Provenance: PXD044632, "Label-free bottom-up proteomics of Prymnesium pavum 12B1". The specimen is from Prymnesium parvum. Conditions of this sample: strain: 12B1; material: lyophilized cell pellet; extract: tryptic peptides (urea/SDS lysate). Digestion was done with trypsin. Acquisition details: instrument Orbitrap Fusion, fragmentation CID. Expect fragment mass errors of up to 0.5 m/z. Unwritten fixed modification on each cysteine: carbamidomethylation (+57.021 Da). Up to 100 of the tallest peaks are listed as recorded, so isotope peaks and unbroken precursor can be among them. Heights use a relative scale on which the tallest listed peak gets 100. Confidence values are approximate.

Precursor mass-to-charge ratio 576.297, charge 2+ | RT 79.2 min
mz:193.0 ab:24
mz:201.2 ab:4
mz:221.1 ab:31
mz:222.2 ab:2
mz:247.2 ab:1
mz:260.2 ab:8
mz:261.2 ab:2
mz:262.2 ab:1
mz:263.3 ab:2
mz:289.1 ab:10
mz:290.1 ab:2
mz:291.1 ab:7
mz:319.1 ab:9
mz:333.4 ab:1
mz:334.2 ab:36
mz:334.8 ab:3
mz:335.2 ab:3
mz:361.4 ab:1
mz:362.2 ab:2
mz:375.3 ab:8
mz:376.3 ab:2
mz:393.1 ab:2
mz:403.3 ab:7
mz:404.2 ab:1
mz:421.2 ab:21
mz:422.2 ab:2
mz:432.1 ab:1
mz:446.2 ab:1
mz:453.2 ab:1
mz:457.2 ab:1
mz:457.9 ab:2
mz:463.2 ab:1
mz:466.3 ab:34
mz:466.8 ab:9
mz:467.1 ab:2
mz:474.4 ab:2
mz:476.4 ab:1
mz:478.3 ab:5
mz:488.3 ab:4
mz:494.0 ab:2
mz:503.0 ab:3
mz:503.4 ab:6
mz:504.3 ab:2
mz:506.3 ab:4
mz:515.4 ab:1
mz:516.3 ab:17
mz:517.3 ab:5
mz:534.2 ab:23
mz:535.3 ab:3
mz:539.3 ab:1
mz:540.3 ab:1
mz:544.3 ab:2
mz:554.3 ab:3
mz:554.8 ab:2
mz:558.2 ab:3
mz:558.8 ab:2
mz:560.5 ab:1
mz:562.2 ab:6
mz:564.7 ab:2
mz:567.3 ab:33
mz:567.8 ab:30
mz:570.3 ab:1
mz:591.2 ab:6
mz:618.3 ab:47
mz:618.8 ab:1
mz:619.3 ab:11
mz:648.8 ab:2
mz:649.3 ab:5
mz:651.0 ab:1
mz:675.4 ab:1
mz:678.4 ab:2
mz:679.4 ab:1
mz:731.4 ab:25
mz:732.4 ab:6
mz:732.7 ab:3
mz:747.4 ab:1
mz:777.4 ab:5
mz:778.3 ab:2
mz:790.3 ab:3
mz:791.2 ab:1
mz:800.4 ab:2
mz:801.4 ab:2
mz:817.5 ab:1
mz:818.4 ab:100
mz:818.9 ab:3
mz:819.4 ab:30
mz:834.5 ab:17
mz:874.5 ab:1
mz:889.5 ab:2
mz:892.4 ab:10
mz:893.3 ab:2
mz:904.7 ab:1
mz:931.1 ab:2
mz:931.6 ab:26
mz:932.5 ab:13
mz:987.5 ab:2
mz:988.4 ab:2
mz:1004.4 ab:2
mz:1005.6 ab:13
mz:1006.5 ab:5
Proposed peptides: {"GYLSLDQDLK": "99%"}
PTMs: none | Calculated monoisotopic mass: 1150.5870 Da | Explained intensity: 69% | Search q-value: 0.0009 | Protein's organism: Prymnesium parvum
Fragment matches: [(193.0, "a2+"), (221.1, "b2+"), (260.2, "y2+"), (334.2, "b3+"), (375.3, "y3+"), (376.3, "y3+ iso1"), (403.3, "b4-H2O+"), (404.2, "b4-H2O+ iso1"), (421.2, "b4+"), (422.2, "b4+ iso1"), (466.3, "y8++"), (503.4, "y4+"), (504.3, "y4+ iso1"), (506.3, "a5+"), (516.3, "b5-H2O+"), (517.3, "b5-H2O+ iso1"), (534.2, "b5+"), (535.3, "b5+ iso1"), (567.3, "precursor-H2O++"), (618.3, "y5+"), (649.3, "b6+"), (731.4, "y6+"), (732.4, "y6+ iso1"), (777.4, "b7+"), (778.3, "b7+ iso1"), (800.4, "y7-H2O+"), (818.4, "y7+"), (892.4, "b8+"), (893.3, "b8+ iso1"), (931.6, "y8+"), (932.5, "y8+ iso1"), (1005.6, "b9+"), (1006.5, "b9+ iso1")]